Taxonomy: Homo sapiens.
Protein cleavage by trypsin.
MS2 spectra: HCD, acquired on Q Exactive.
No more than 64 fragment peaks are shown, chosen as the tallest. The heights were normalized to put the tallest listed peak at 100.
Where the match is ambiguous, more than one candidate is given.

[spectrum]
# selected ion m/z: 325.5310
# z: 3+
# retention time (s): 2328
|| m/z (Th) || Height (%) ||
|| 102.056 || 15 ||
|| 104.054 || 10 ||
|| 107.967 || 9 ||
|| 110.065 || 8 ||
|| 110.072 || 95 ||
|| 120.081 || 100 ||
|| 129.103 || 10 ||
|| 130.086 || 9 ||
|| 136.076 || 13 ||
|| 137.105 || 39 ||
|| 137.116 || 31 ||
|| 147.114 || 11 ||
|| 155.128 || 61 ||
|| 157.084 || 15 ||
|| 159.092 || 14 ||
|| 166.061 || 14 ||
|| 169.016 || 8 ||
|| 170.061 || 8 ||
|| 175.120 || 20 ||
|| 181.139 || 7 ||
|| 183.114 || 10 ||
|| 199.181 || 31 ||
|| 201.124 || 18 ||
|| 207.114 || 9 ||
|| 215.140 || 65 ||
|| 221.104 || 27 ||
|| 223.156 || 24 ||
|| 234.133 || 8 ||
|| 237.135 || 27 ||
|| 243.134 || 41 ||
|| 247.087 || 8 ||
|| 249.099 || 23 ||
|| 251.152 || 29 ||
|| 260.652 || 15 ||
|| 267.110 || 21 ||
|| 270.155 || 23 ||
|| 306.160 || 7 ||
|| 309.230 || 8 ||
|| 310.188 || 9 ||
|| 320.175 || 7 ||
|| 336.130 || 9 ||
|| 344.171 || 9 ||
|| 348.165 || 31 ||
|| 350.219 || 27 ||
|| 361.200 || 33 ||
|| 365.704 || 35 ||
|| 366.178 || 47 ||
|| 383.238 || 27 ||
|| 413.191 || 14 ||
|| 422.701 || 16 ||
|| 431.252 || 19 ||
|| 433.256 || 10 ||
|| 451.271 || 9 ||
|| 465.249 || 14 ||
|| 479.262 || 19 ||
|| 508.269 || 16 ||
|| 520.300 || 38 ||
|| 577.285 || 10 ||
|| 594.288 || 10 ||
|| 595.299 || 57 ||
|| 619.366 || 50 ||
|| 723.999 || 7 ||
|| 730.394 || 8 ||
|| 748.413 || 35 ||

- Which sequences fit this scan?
  1) ILEVHIDK(+8.01), probability 0.99

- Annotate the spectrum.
  E immonium at 102.06, H immonium at 110.07, y(1)-H2O at 137.12, y(1) at 155.13, a(2) at 199.18, y(4) 2+ at 260.65, y(2) at 270.16, y(5) 2+ at 310.19, int EVH-H2O at 348.17, int VHI at 350.22, y(6)-H2O 2+ at 365.70, int EVH at 366.18, y(3) at 383.24, y(7) 2+ at 431.25, int VHID at 465.25, int LEVH at 479.26, y(4) at 520.30, y(5) at 619.37, y(6)-H2O at 730.39, y(6) at 748.41

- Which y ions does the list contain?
  y1, y2, y3, y4, y5, y6 and y7.

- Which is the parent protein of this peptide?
  DnaJ homolog subfamily A member 1 (DNAJA1, P31689), residues 207 to 214.

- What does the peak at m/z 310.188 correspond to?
  The annotation at m/z 310.188 is y(5) 2+, which stands for the last 5 residues (VHIDK), charge 2+.

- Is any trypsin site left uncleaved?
  Zero missed sites.